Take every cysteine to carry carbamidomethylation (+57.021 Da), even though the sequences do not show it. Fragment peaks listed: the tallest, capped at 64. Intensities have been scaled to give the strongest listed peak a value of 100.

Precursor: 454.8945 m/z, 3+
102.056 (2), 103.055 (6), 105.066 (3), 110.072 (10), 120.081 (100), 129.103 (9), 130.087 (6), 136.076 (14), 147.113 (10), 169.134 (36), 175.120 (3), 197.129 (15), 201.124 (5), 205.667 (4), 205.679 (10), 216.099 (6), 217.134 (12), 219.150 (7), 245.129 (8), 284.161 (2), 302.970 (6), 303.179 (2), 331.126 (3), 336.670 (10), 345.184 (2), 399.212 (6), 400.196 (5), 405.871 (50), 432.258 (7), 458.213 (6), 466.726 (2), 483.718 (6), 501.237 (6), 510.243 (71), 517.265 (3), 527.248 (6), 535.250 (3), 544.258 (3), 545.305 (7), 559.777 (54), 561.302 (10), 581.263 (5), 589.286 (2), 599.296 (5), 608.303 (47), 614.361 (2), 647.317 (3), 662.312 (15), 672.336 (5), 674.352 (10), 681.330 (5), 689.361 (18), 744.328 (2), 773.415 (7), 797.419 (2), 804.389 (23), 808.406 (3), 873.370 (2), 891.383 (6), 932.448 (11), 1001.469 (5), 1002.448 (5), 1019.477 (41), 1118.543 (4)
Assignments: [(147.113, "y1 +K"), (432.258, "y3 +RE"), (561.302, "y4 +E"), (689.361, "y5 +Q"), (345.184, "y5^2+"), (804.389, "y6 +D"), (932.448, "y7 +Q"), (466.726, "y7^2+"), (1019.477, "y8 +S"), (510.243, "y8^2+"), (1118.543, "y9 +V"), (559.777, "y9^2+"), (608.303, "y10^2+ +P"), (405.871, "y10^3+"), (245.129, "b2 +FP"), (544.258, "b9^2+"), (129.103, "y1-H2O"), (130.087, "y1-NH3"), (672.336, "y5-NH3"), (336.670, "y5-NH3^2+"), (458.213, "y7-NH3^2+"), (1001.469, "y8-H2O"), (1002.448, "y8-NH3"), (501.237, "y8-H2O^2+"), (599.296, "y10-H2O^2+"), (217.134, "a2"), (169.134, "internal PV-CO"), (197.129, "internal PV"), (216.099, "internal SQ"), (284.161, "internal PVS"), (331.126, "internal SQD"), (527.248, "internal PVSQD"), (102.056, "imm. E"), (120.081, "imm. F")]
Best hit: FPVSQDQEREK (high, 99%)
Mods: none
Formula: C58H91N17O21
Theoretical neutral mass: 1361.6575 Da
Precursor mass error: +3.0 ppm
Protein's organism: Homo sapiens
Stretches of unproven order: none

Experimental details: The sample was taken from Homo sapiens. Conditions of this sample: material: saliva; clinical group: healthy. Ion dissociation was performed by HCD.